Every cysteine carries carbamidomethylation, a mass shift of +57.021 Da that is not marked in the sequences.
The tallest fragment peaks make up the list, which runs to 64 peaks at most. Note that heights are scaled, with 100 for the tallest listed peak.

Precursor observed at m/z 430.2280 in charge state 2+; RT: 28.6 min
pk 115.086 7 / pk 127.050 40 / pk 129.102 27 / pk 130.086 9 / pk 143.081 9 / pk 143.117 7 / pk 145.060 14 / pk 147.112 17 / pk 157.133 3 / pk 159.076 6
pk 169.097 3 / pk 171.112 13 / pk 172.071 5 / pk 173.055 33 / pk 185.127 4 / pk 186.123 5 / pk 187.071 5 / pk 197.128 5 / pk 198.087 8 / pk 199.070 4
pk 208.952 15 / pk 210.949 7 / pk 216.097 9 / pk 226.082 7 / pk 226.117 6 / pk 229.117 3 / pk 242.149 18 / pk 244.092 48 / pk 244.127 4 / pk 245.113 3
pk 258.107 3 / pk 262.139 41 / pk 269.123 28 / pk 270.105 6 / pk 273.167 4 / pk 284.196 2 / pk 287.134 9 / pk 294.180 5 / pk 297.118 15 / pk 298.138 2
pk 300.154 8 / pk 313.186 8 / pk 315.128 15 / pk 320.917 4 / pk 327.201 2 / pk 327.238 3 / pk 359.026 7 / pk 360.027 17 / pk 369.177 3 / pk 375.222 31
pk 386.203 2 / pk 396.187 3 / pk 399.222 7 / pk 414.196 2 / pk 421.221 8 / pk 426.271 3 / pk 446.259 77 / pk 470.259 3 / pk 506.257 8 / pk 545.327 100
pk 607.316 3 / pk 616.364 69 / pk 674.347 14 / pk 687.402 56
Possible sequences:
1. GDAAVALN[Deamidated]K | secure
Mods: deamidation on N8 | Molecular formula: C36H62N10O14 | Precursor error: -3.8 ppm | Matched intensity: 78% | Bond coverage: 7 of 8 | Protein: Ras-related protein Rab-17 (RAB17, Q9H0T7) | Protein positions: 193-201 | Neutral mass: 858.441 Da
Peaks accounted for: int AA-CO at 115.09 | y1-H2O at 129.10 | y1-NH3 at 130.09 | int AA at 143.08 | int AV-CO at 143.12 | a2 at 145.06 | y1 at 147.11 | int AL-CO at 157.13 | int DA-CO at 159.08 | int AV at 171.11 | b2 at 173.06 | int AL at 185.13 | int DA at 187.07 | a3 at 216.10 | b3-H2O at 226.08 | int LN[Deamidated] at 229.12 | int AAV at 242.15 | b3 at 244.09 | y2-H2O at 244.13 | y2-NH3 at 245.11 | int DAA at 258.11 | y2 at 262.14 | y5^2 at 273.17 | int VAL at 284.20 | a4 at 287.13 | b4-H2O at 297.12 | int ALN[Deamidated] at 300.15 | int AAVA at 313.19 | b4 at 315.13 | y3 at 375.22 | a5 at 386.20 | b5-H2O at 396.19 | int VALN[Deamidated] at 399.22 | b5 at 414.20 | parent-H2O^2 at 421.22 | y4 at 446.26 | y5 at 545.33 | y6 at 616.36 | y7 at 687.40

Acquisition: Species sampled: Homo sapiens. Peptides were produced with trypsin as the protease. Fragmentation: HCD.